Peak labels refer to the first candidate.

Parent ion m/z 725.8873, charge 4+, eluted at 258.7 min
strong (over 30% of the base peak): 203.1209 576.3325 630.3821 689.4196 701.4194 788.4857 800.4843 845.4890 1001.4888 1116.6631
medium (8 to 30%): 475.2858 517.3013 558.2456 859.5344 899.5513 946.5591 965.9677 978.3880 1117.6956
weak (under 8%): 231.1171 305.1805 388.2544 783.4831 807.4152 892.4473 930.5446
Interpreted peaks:
203.1209,a2
231.1171,b2
388.2544,y4
517.3013,y5
630.3821,y6
701.4194,y7
800.4843,y8
899.5513,y9
965.9677,b19++
1001.4888,b20++
Putative IDs:
1) MVADAGDKVTAEEKTAIEAAVVALEAAVK (0.90)
Modifications: none; Molecular formula: C125H214N32O44S; Explained intensity: 54%; Bond coverage: 8 of 28; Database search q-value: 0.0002; Protein match: Chaperone protein DnaK (dnaK, Q88DU2); Location: 549-577; Taxon: Pseudomonas putida; Observed mass: 2899.520 Da; Stretches of unproven order: M1-V2, A3-A19, A26-K29

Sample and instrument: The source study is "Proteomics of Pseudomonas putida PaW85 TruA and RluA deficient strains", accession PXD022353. Species of origin: Pseudomonas putida KT2440. Conditions of this sample: strain: PaW85 (KT2440 isogenic); material: whole cells; genotype: truA deletion; medium: M9 glucose + casamino acids; time: mid-log phase. Digestion enzyme: trypsin. Instrument | LTQ Orbitrap XL.